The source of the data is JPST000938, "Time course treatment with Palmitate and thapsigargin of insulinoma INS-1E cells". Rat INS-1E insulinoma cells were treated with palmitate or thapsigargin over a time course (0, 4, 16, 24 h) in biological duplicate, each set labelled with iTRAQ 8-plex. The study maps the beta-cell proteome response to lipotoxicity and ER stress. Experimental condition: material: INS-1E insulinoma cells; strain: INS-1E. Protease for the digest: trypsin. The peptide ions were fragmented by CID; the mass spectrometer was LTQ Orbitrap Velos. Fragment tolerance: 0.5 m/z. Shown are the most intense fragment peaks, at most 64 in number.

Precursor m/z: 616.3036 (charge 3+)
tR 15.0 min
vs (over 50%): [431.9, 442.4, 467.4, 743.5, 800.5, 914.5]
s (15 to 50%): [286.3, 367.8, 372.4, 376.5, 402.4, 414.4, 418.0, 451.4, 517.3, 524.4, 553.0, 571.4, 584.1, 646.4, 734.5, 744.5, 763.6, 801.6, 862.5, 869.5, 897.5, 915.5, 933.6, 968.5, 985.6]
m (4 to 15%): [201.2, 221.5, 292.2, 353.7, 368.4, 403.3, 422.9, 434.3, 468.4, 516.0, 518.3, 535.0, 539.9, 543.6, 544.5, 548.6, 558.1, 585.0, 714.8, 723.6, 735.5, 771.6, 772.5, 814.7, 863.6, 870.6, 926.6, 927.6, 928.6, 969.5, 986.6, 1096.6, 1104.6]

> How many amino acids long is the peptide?
Residue count: 13.

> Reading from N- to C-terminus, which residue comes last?
Arginine (R).

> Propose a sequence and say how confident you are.
[+304.2054]-HEYQANGPEDLNR, probability 99%

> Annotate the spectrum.
286.3 [b2(2+)] | 367.8 [b3(2+)] | 372.4 [y6(2+)] | 402.4 [y3] | 403.3 [y3 M+1] | 414.4 [a1] | 431.9 [b4(2+)] | 442.4 [b1] | 467.4 [b5(2+)] | 517.3 [y4] | 518.3 [y4 M+1] | 524.4 [b6(2+)] | 553.0 [b7(2+)] | 571.4 [b2] | 646.4 [y5] | 723.6 [b10(2+)] | 734.5 [b3] | 735.5 [b3 M+1] | 743.5 [y6] | 744.5 [y6 M+1] | 800.5 [y7] | 801.6 [y7 M+1] | 862.5 [b4] | 863.6 [b4 M+1] | 897.5 [y8-17] | 914.5 [y8] | 933.6 [b5] | 968.5 [y9-17] | 969.5 [y9-17 M+1] | 985.6 [y9] | 986.6 [y9 M+1] | 1096.6 [y10-17] | 1104.6 [b7]

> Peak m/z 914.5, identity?
The ion observed at m/z 914.5 is y8. It represents the last 8 residues (NGPEDLNR), charge 1+.

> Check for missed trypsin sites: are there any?
Count: 0.